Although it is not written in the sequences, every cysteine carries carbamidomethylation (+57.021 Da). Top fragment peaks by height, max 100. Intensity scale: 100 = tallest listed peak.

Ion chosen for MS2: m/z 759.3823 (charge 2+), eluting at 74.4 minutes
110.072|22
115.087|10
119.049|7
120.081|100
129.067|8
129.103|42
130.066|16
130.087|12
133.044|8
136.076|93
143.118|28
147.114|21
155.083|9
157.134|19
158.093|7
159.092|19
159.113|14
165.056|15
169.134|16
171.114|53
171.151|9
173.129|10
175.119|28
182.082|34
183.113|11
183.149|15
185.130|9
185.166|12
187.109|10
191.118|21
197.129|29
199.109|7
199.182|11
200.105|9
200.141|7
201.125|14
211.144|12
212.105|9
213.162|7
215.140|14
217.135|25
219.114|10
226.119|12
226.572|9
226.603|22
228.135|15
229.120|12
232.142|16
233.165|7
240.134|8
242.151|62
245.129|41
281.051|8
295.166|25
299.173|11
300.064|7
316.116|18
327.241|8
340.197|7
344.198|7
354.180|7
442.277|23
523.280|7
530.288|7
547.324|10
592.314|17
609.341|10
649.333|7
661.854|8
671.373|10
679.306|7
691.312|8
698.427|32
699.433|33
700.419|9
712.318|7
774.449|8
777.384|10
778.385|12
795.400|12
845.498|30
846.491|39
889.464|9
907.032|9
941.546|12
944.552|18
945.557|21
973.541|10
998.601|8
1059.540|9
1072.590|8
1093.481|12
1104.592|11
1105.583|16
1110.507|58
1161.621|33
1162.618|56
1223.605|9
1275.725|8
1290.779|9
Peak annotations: 136.076 -> imm. Y; 143.118 -> a2; 171.114 -> b2; 182.082 -> y1; 200.141 -> a3; 228.135 -> b3; 295.166 -> y2; 316.116 -> AED internal; 523.280 -> y4; 592.314 -> b7-NH3; 609.341 -> b7; 649.333 -> b8-NH3; 777.384 -> b9-H2O; 778.385 -> b9-NH3; 795.400 -> b9; 1093.481 -> b12-NH3; 1110.507 -> b12; 1223.605 -> b13
Proposed peptides:
1. VAGNGPLGEAEDLLY 99%
Formula: C67H104N16O24; Calculated monoisotopic mass: 1516.7409 Da; Matched intensity: 24%; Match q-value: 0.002; Peptide ends: one end was not made by the enzyme; Order not fixed by the main ion series: V1-A2, N4-L7, G8-E9, A10-E11

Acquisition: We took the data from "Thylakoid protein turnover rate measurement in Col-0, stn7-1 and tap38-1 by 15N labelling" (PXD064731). Organism of origin: Arabidopsis thaliana. The study asks how state transitions affect thylakoid protein turnover in Arabidopsis. In vivo 15N labelling was used to measure turnover rates in wild type Col-0 and in stn7-1 and tap38-1 knockout mutants, which are locked in State I and State II respectively. Only two wild-type runs, at labelling time points T0 and T1, are present here. Thylakoid proteins reduced (TCEP), alkylated (iodoacetamide), trypsin in-solution digest, C18 desalting; nano-LC (Ultimate 3000, PepMap C18) on Orbitrap Exploris 240 with a long acetonitrile gradient; 15N metabolic labelling for turnover. Sample details: strain: Col-0; genotype: wild type; treatment: 15N metabolic labelling. Proteins were subjected to digestion with trypsin. The instrument was Orbitrap Exploris 240, and the fragmentation method was HCD.